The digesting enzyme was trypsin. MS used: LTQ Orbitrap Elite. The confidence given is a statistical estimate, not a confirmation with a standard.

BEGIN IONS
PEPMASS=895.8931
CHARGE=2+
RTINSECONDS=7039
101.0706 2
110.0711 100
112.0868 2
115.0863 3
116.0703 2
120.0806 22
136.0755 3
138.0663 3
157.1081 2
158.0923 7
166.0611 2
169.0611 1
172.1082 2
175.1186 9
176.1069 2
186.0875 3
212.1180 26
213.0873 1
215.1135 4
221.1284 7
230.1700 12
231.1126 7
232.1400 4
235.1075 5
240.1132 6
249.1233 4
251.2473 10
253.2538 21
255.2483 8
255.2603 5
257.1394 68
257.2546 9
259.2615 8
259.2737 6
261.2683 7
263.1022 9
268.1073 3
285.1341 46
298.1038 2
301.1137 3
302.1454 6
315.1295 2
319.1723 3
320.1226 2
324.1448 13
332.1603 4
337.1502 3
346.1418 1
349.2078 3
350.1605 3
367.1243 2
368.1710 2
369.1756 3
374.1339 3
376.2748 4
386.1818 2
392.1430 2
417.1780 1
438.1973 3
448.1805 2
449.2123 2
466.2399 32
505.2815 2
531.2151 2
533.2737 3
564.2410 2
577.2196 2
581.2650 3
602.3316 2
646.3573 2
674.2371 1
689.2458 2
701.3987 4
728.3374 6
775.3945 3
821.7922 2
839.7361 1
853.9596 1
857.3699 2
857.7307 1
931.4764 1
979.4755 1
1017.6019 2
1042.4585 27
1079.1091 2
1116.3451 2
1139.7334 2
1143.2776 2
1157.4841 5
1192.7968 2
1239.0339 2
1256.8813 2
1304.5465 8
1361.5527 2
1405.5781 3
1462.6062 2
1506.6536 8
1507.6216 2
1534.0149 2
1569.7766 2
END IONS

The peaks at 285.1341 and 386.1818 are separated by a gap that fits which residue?
That is a gap of 101.0477, so it matches threonine (T) (residue mass 101.0477).

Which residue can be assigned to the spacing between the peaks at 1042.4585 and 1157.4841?
A difference of 115.0256 is observed; it matches aspartate (D), residue mass 115.0269.

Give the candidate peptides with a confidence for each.
* HFTTFDGQEFDFSGR	0.99

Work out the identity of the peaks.
101.07 is immonium Q, 110.07 is immonium H, 112.09 is immonium R-NH3, 120.08 is immonium F, 157.11 is y1-H2O, 158.09 is y1-NH3, 175.12 is y1, 186.09 is internal GQ, 215.11 is y2-NH3, 221.13 is internal FT-CO, 231.11 is internal FT-H2O, 232.14 is y2, 235.11 is internal FS, 249.12 is internal FT, 257.14 is a2, 263.10 is internal FD, 285.13 is b2, 301.11 is internal DGQ, 302.15 is y3-NH3, 315.13 is internal GQE, 319.17 is y3, 320.12 is internal FDG, 368.17 is b3-H2O, 374.13 is internal EFD-H2O, 386.18 is b3, 392.14 is internal EFD, 448.18 is internal FDGQ, 449.21 is y4-NH3, 466.24 is y4, 564.24 is y5-NH3, 581.27 is y5, 728.34 is y6, 857.37 is y7, 1042.46 is y9, 1157.48 is y10, 1304.55 is y11, 1506.65 is y13

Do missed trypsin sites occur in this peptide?
It has none.

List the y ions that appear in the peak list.
y1, y2, y3, y4, y5, y6, y7, y9, y10, y11 and y13.

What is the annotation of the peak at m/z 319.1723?
m/z 319.1723 is identified as y3, representing the last 3 residues (SGR), charge 1+.

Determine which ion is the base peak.
That's immonium H at m/z 110.0711, in other words the immonium ion of histidine.